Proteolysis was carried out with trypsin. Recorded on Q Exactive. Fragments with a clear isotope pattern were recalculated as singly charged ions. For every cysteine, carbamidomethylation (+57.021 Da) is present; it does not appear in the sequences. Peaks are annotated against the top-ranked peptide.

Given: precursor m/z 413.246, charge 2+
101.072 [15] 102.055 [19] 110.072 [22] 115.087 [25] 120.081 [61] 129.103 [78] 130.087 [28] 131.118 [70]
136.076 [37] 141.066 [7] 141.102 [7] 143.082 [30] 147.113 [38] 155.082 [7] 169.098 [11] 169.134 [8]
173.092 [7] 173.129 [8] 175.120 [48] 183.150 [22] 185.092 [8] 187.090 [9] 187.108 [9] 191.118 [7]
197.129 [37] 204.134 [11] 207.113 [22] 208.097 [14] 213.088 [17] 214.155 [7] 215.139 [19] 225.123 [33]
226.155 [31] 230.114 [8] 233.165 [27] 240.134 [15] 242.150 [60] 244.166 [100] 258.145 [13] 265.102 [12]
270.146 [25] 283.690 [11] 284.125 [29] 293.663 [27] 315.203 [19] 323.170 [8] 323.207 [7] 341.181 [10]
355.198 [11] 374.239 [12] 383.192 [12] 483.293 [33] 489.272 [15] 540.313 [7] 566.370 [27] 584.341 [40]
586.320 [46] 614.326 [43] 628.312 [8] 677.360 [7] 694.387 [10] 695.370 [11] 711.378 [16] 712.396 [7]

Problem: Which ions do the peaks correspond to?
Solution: 147.113 -> y(1); 244.166 -> y(2); 315.203 -> y(3); 483.293 -> y(5); 584.341 -> y(6); 712.396 -> y(7); 242.150 -> b(2); 129.103 -> y(1)-H2O; 130.087 -> y(1)-NH3; 226.155 -> y(2)-H2O; 694.387 -> y(7)-H2O; 695.370 -> y(7)-NH3; 225.123 -> b(2)-NH3; 214.155 -> a(2); 240.134 -> internal PAA; 270.146 -> internal TPA; 341.181 -> internal TPAA; 101.072 -> Q immonium

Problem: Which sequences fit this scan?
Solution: IQTPAAPK
How sure: confident, 99%

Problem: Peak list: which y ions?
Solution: y1, y2, y3, y5, y6 and y7.

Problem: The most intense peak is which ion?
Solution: Assignment for m/z 244.166: y(2), i.e. the last 2 residues (PK), charge 1+.

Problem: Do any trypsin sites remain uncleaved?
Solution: No.

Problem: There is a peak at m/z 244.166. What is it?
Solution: The peak at m/z 244.166 is the ion y(2), which here means the last 2 residues (PK), charge 1+.